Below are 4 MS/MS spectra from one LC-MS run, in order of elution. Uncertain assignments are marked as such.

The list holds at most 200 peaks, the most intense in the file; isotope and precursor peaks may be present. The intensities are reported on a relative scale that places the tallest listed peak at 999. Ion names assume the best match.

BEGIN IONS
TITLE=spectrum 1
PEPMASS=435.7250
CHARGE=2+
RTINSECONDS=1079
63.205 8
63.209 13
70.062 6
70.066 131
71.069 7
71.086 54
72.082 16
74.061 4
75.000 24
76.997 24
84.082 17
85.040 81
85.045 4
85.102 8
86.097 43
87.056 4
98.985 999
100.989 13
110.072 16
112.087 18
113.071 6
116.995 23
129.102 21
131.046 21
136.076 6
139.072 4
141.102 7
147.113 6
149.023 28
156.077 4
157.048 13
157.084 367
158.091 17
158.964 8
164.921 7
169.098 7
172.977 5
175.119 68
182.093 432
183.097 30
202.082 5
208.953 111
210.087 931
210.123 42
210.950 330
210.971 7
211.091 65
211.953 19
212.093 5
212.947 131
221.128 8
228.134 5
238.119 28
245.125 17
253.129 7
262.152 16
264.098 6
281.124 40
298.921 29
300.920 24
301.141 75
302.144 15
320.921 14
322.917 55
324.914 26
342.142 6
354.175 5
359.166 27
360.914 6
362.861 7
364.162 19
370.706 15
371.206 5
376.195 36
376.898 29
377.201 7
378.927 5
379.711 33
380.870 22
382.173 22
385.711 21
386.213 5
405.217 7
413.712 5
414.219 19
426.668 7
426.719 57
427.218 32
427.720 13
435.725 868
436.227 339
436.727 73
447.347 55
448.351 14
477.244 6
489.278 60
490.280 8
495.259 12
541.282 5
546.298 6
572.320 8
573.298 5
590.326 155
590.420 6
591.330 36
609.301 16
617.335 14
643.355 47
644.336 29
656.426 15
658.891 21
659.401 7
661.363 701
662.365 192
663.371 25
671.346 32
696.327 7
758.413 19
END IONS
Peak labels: 175.119 [y1]; 262.152 [y2]; 376.195 [y3]; 477.244 [y4]; 495.259 [b4]; 609.301 [b5]; 696.327 [b6]; 158.091 [y1-NH3]; 245.125 [y2-NH3]; 359.166 [y3-NH3]; 426.719 [prec-H2O++]; 435.725 [prec++]; 72.082 [imm. V]; 74.061 [imm. T]; 87.056 [imm. N]; 110.072 [imm. H]; 112.087 [imm. R-NH3]; 377.201 [y3 13C]; 427.218 [prec-H2O++ 13C]; 427.720 [prec-H2O++ 13C2]; 436.227 [prec++ 13C]; 436.727 [prec++ 13C2]
ID: (+28.03)-HVETNSR
Assignment confidence: very low
Neutral mass: 869.435 Da

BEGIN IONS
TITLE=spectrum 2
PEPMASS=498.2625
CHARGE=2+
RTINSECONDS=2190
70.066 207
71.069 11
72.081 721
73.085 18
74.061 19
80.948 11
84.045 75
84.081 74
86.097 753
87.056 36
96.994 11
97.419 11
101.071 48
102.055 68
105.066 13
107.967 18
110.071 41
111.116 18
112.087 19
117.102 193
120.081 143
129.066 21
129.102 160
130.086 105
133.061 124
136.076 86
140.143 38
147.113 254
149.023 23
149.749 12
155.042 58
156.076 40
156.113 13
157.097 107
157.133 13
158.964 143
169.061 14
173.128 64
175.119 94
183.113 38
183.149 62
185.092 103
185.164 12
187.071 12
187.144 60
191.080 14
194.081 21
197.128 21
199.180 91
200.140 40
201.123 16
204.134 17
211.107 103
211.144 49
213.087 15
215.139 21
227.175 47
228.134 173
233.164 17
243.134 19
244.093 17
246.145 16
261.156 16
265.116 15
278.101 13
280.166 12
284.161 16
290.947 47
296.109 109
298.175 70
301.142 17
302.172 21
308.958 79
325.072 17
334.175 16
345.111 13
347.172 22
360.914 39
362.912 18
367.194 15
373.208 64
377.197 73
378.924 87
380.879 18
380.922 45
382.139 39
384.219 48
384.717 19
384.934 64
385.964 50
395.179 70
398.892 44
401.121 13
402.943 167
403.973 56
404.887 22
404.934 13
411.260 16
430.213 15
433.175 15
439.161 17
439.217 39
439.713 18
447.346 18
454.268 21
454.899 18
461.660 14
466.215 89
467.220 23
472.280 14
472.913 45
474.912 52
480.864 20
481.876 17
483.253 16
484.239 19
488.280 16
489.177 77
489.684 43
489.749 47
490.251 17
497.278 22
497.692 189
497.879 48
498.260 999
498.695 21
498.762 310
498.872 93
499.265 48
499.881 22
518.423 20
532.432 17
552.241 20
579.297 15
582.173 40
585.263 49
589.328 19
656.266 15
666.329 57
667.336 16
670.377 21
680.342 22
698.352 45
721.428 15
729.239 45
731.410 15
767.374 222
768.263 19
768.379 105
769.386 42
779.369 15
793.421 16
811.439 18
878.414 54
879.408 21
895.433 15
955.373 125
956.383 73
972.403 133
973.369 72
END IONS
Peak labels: 147.113 [y1]; 296.109 [y2]; 395.179 [y3]; 466.215 [y4]; 579.297 [y5]; 666.329 [y6]; 767.374 [y7]; 895.433 [y8]; 228.134 [b2]; 129.102 [y1-H2O]; 130.086 [y1-NH3]; 278.101 [y2-H2O]; 878.414 [y8-NH3]; 439.217 [y8-H2O++]; 439.713 [y8-NH3++]; 211.107 [b2-NH3]; 200.140 [a2]; 284.161 [TSI-H2O internal]; 302.172 [TSI internal]; 373.208 [TSIA internal]; 72.081 [imm. V]; 74.061 [imm. T]; 84.045 [imm. Q-NH3]; 84.081 [imm. K-NH3]; 86.097 [imm. L/I]; 101.071 [imm. Q]; 73.085 [imm. V 13C]; 467.220 [y4 13C]; 667.336 [y6 13C]; 768.379 [y7 13C]; 769.386 [y7 13C2]
ID: VQTSIAVC[+45.9877]K isolated at M+1
Assignment confidence: medium
Neutral mass: 994.510 Da (M+1 peak)

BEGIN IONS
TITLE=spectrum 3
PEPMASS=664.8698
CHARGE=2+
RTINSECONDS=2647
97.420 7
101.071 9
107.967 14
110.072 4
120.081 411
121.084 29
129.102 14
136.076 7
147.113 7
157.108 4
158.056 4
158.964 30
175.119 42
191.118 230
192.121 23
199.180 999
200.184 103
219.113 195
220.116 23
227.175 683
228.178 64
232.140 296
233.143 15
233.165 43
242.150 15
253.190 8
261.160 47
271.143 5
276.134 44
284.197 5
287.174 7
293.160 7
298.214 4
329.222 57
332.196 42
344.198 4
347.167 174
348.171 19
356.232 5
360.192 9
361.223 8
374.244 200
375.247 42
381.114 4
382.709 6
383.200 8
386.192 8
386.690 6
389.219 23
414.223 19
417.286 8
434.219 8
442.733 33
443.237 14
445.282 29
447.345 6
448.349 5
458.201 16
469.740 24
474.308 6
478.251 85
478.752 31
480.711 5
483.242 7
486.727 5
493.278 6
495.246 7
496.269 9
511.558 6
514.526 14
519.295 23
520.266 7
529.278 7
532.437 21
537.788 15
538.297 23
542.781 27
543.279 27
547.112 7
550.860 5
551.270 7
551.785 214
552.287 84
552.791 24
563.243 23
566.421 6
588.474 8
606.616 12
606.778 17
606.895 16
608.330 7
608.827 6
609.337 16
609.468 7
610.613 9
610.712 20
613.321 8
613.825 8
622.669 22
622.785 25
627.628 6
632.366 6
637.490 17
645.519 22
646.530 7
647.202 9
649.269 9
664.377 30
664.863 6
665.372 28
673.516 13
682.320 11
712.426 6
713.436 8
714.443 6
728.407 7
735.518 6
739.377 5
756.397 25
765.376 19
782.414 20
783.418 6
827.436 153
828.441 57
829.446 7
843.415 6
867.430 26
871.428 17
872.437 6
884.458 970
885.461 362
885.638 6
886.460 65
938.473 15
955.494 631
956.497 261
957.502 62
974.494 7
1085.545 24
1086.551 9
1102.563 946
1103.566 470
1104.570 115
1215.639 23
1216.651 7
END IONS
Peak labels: 175.119 [y1]; 232.140 [y2]; 347.167 [y3]; 458.201 [y4]; 827.436 [y7]; 414.223 [y7++]; 884.458 [y8]; 442.733 [y8++]; 955.494 [y9]; 478.251 [y9++]; 1102.563 [y10]; 551.785 [y10++]; 1215.639 [y11]; 608.330 [y11++]; 227.175 [b2]; 374.244 [b3]; 445.282 [b4]; 157.108 [y1-H2O]; 682.320 [y6-NH3]; 867.430 [y8-NH3]; 434.219 [y8-NH3++]; 938.473 [y9-NH3]; 469.740 [y9-NH3++]; 1085.545 [y10-NH3]; 542.781 [y10-H2O++]; 356.232 [b3-H2O]; 199.180 [a2]; 417.286 [a4]; 191.118 [FA-CO internal]; 219.113 [FA internal]; 233.165 [IF-CO internal]; 242.150 [QL internal]; 261.160 [IF internal]; 276.134 [FAG internal]; 332.196 [IFA internal]; 389.219 [IFAG internal]; 101.071 [imm. Q]; 120.081 [imm. F]; 121.084 [imm. F 13C]; 192.121 [FA-CO internal 13C]; 200.184 [a2 13C]; 220.116 [FA internal 13C]; 228.178 [b2 13C]; 233.143 [y2 13C]; 348.171 [y3 13C]; 375.247 [b3 13C]; 443.237 [y8++ 13C]; 478.752 [y9++ 13C]; 543.279 [y10-H2O++ 13C]; 552.287 [y10++ 13C]; 552.791 [y10++ 13C2]; 608.827 [y11++ 13C]; 828.441 [y7 13C]; 829.446 [y7 13C2]; 885.461 [y8 13C]; 886.460 [y8 13C2]; 956.497 [y9 13C]; 957.502 [y9 13C2]; 1086.551 [y10-NH3 13C]; 1103.566 [y10 13C]; 1104.570 [y10 13C2]; 1216.651 [y11 13C]
ID: LIFAGKQLE(-18.01)DGR
Assignment confidence: fairly high
Modified residues: dehydration on E9; Monoisotopic mass: 1327.7248 Da; Intensity explained: 90%; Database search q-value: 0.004; Neutral mass: 1327.725 Da

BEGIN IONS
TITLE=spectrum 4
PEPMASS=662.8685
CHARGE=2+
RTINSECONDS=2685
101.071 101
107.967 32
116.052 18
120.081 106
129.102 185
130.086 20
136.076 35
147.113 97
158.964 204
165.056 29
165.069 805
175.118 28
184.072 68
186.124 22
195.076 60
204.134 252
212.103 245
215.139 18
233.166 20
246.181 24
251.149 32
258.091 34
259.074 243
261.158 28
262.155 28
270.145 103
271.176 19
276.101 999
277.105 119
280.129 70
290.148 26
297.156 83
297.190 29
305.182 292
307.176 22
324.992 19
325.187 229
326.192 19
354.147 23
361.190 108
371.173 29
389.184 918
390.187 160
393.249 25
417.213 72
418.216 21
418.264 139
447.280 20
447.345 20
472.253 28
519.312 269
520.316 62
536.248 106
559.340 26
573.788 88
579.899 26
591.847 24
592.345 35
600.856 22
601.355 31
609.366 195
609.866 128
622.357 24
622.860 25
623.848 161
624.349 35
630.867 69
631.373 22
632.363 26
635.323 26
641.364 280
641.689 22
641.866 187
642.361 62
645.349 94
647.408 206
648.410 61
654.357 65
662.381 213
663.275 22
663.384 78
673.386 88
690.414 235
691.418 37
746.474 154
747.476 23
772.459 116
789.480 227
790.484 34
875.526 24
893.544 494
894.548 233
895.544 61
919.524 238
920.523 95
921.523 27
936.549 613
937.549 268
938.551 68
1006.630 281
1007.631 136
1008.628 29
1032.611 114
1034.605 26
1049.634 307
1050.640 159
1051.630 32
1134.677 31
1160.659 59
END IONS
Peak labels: 147.113 [y1]; 204.134 [y2]; 305.182 [y3]; 418.264 [y4]; 519.312 [y5]; 690.414 [y6]; 789.480 [y7]; 936.549 [y8]; 1049.634 [y9]; 276.101 [b2]; 389.184 [b3]; 536.248 [b4]; 635.323 [b5]; 129.102 [y1-H2O]; 130.086 [y1-NH3]; 186.124 [y2-H2O]; 673.386 [y6-NH3]; 772.459 [y7-NH3]; 919.524 [y8-NH3]; 1032.611 [y9-NH3]; 1160.659 [y10-NH3]; 212.103 [b2-CH4SO]; 258.091 [b2-H2O]; 259.074 [b2-NH3]; 325.187 [b3-CH4SO]; 371.173 [b3-H2O]; 472.253 [b4-CH4SO]; 361.190 [a3]; 630.867 [prec-CH4SO++]; 654.357 [prec-NH3++]; 215.139 [TL internal]; 233.166 [IF-CO internal]; 261.158 [IF internal]; 271.176 [VK(+43.01) internal]; 101.071 [imm. Q]; 120.081 [imm. F]; 277.105 [b2 13C]; 326.192 [b3-CH4SO 13C]; 390.187 [b3 13C]; 520.316 [y5 13C]; 631.373 [prec-CH4SO++ 13C]; 691.418 [y6 13C]; 790.484 [y7 13C]; 920.523 [y8-NH3 13C]; 921.523 [y8-NH3 13C2]; 937.549 [y8 13C]; 938.551 [y8 13C2]; 1050.640 [y9 13C]
ID: M(+15.99)QIFVK(+43.01)TLTGK
Assignment confidence: fairly high
Modified residues: oxidation on M1 and carbamylation on K6; Monoisotopic mass: 1323.7221 Da; Intensity explained: 58%; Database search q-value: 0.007; Neutral mass: 1323.722 Da

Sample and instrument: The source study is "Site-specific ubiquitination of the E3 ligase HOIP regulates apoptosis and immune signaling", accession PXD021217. Species sampled: Homo sapiens. The study asks how site-specific ubiquitination of the LUBAC catalytic subunit HOIP regulates TNF-induced NF-kB signalling and apoptosis. For mass spectrometry, Myc-HOIP was expressed in HEK293T cells with or without OTULIN (wild type or catalytically inactive C129A), linear-ubiquitinated proteins were pulled down with a GST-linear TUBE, and gel regions at and above the HOIP band were digested to map HOIP ubiquitination sites. Recorded for this sample: strain: HEK293T; material: cells; extract: GST-linear TUBE pulldown, in-gel tryptic digest. Digest: trypsin. Tandem mass spectra were obtained on Q Exactive by means of HCD fragmentation.